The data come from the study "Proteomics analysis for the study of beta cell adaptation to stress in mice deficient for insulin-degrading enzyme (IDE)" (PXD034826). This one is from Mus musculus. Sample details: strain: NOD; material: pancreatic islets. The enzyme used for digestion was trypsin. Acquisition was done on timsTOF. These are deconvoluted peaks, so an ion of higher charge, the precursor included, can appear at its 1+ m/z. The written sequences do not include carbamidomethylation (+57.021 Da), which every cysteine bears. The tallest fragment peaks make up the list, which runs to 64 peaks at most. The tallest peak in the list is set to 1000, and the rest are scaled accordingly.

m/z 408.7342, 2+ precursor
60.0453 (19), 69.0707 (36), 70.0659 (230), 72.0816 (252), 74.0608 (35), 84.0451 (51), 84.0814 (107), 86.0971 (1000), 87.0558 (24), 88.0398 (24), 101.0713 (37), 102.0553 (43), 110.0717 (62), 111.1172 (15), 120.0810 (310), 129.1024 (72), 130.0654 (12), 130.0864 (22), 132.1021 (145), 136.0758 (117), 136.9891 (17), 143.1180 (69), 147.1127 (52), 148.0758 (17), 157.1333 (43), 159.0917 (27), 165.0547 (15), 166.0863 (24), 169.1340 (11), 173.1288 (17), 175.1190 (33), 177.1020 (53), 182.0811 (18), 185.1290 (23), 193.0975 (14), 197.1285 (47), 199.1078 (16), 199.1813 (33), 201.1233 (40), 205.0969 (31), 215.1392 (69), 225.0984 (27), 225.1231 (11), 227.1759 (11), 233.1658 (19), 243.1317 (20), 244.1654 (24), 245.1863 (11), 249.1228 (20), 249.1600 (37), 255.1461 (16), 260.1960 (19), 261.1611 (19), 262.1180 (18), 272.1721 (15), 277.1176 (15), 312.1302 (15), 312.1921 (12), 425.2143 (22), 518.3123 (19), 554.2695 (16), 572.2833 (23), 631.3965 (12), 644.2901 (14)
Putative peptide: SHSIFLI
P(correct): 35%
Peak identities: 60.0453 is a1 | 86.0971 is L/I immonium | 110.0717 is H immonium | 120.0810 is F immonium | 132.1021 is y1 | 173.1288 is SI-CO internal | 201.1233 is SI internal | 225.0984 is b2 | 227.1759 is y2-H2O | 233.1658 is IF-CO internal | 245.1863 is y2 | 261.1611 is IF internal | 312.1302 is b3 | 425.2143 is b4 | 554.2695 is b5-H2O | 572.2833 is b5